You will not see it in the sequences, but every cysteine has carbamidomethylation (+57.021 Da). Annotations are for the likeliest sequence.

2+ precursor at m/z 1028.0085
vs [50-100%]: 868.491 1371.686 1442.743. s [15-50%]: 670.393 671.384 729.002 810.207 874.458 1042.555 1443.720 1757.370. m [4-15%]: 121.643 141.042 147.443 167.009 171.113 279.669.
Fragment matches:
  670.393 y6+
  868.491 y8+ +PT
  1042.555 y10+ +SS
  1371.686 y14+
  1442.743 y15+ +A
  171.113 b2+ +AV
ID: AVAGDAGAAGNSASSPTPGVLER
Probability correct: 90%
Modified residues: none | Molecular formula: C84H139N27O33 | Calculated mass: 2054.0029 Da | Share of listed intensity explained: 63% | Source protein: Methylcrotonoyl-CoA carboxylase subunit alpha, mitochondrial (LOC113492707, A0A7E5VCU2) | Residues: 626-648 | Observed mass: 2054.002 Da | Stretches of unproven order: A1-V2, A3-A8, G10-A13, P16-T17, P18-R23

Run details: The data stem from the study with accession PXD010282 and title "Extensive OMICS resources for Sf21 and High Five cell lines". The study covers Spodoptera frugiperda and Trichoplusia ni. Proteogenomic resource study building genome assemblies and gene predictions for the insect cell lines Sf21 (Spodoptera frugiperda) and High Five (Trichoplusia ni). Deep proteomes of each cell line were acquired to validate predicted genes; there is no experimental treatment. Sample details: strain: High Five; material: cells; extract: tryptic peptides, high pH reversed-phase prefractionated; method: MaxQuant Andromeda peak list, HCD FTMS. Digestion: trypsin. Fragment m/z values are singly charged equivalents where a charge could be assigned, and as recorded otherwise.